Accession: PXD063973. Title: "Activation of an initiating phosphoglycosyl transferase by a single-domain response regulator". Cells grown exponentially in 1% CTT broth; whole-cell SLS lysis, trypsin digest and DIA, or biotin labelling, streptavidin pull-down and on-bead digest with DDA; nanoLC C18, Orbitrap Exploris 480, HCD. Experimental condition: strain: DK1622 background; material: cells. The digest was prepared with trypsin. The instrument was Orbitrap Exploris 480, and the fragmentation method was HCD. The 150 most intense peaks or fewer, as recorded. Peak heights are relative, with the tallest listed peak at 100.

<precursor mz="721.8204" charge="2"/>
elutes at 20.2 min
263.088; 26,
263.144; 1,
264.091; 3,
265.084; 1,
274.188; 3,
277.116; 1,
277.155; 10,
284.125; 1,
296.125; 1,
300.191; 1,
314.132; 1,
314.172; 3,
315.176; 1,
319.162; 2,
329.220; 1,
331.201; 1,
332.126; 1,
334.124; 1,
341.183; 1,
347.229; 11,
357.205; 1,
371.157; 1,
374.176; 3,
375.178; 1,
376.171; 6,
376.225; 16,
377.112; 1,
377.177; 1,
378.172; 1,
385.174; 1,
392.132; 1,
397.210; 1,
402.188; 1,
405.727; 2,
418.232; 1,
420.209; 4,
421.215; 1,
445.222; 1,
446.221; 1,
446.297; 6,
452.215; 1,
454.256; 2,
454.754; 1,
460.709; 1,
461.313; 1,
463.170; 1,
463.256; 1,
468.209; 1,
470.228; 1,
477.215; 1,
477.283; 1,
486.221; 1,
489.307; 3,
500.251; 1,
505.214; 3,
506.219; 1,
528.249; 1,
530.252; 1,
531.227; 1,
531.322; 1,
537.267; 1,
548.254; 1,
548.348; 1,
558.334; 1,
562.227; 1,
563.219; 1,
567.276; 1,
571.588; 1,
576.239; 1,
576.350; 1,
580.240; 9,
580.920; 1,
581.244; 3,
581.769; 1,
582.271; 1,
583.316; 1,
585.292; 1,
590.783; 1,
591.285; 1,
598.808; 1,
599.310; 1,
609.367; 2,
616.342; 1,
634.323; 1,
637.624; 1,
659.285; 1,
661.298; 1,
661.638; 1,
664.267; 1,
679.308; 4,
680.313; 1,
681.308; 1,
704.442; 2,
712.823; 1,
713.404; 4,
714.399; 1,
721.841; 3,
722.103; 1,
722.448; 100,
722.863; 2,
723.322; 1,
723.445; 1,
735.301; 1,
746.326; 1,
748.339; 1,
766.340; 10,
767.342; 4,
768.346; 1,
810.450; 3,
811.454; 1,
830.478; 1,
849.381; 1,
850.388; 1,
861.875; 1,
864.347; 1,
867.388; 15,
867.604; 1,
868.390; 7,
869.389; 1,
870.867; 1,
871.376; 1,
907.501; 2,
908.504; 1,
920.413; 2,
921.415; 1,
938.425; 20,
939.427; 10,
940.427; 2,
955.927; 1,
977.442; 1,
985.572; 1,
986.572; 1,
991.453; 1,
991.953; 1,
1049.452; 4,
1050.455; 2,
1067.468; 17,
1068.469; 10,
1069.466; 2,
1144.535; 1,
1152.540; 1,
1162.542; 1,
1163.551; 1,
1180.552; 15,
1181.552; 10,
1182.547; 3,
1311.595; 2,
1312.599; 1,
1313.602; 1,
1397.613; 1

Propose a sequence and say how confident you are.
MMLEATSVC(cam)TDGK, probability 99%

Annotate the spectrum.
[(263.088, "b2"), (938.425, "y9"), (1067.468, "y10"), (867.388, "y8"), (1180.552, "y11"), (1068.469, "y10 isotope"), (939.427, "y9 isotope"), (1181.552, "y11 isotope"), (766.340, "y7"), (580.240, "y5"), (868.390, "y8 isotope"), (376.171, "b3"), (679.308, "y6"), (767.342, "y7 isotope"), (420.209, "y4"), (1049.452, "y10-H2O"), (314.172, "LEA internal"), (264.091, "b2 isotope"), (581.244, "y5 isotope"), (374.176, "MLE internal"), (505.214, "b4"), (1182.547, "y11 2nd isotope"), (1069.466, "y10 2nd isotope"), (319.162, "y3"), (920.413, "y9-H2O"), (940.427, "y9 2nd isotope"), (1050.455, "y10-H2O isotope"), (1311.595, "y12"), (1312.599, "y12 isotope"), (680.313, "y6 isotope"), (869.389, "y8 2nd isotope"), (1162.542, "y11-H2O"), (661.298, "y6-H2O"), (377.177, "b3 isotope"), (582.271, "y11-NH3++"), (921.415, "y9-H2O isotope"), (562.227, "y5-H2O"), (377.112, "C(cam)TD internal"), (1163.551, "y11-H2O isotope"), (581.769, "y11-H2O++"), (506.219, "b4 isotope"), (849.381, "y8-H2O"), (659.285, "b6-H2O"), (590.783, "y11++"), (768.346, "y7 2nd isotope"), (1313.602, "y12 2nd isotope"), (315.176, "LEA internal isotope"), (460.709, "y9-H2O++"), (375.178, "MLE internal isotope"), (421.215, "y4 isotope"), (591.285, "y11++ isotope"), (746.326, "b7-H2O"), (850.388, "y8-H2O isotope")]

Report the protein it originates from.
Lipoprotein (MXAN_6185, Q1CZ57), residues 38 to 50.

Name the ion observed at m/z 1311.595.
m/z 1311.595 is identified as y12, representing the last 12 residues (MLEATSVCTDGK), charge 1+.

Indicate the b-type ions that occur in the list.
b2, b3 and b4.